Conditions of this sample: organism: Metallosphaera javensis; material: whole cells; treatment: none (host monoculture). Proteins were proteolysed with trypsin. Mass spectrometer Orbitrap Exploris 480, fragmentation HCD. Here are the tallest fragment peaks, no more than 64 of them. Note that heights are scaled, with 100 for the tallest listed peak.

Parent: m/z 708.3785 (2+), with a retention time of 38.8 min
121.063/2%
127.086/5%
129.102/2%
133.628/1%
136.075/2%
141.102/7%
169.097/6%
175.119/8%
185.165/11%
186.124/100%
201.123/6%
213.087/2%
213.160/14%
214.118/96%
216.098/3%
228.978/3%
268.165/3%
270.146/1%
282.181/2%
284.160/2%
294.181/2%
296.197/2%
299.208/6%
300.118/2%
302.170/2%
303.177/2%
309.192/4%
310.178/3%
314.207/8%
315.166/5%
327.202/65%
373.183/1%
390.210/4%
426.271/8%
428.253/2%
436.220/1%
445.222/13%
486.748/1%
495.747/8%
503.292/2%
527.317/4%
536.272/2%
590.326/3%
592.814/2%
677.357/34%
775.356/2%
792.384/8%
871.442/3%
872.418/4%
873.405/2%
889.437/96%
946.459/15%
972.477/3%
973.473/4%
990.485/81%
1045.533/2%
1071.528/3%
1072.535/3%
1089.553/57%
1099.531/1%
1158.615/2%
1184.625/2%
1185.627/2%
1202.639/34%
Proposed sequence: NVLVTPDSSLSQR, probability 99%
Error: +0.6 ppm
Intensity explained: 90%
Observed mass: 1414.742 Da
Residues the ladder does not order: N1-V2
Fragment annotation:
y1+ 175.119
y2+ 303.177
y3+ 390.210
y4+ 503.292
y5+ 590.326
y6+ 677.357
y7+ 792.384
y8+ 889.437
y8++ 445.222
y9+ 990.485
y9++ 495.747
y10+ 1089.553
y11+ 1202.639
b2+ 214.118
b3+ 327.202
b4+ 426.271
b5+ 527.317
y3-NH3+ 373.183
y7-NH3+ 775.356
y8-NH3+ 872.418
y8-H2O++ 436.220
y9-H2O+ 972.477
y10-NH3+ 1072.535
y10-H2O++ 536.272
y11-H2O+ 1184.625
y11-H2O++ 592.814
b3-H2O+ 309.192
b3-NH3+ 310.178
a2+ 186.124
a3+ 299.208
internal-VL-CO 185.165
internal-VT 201.123
internal-PD 213.087
internal-VL 213.160
internal-SQ 216.098
internal-LVT-H2O 296.197
internal-PDS 300.118
internal-LVT 314.207
y11-H2O+ isotope 1185.627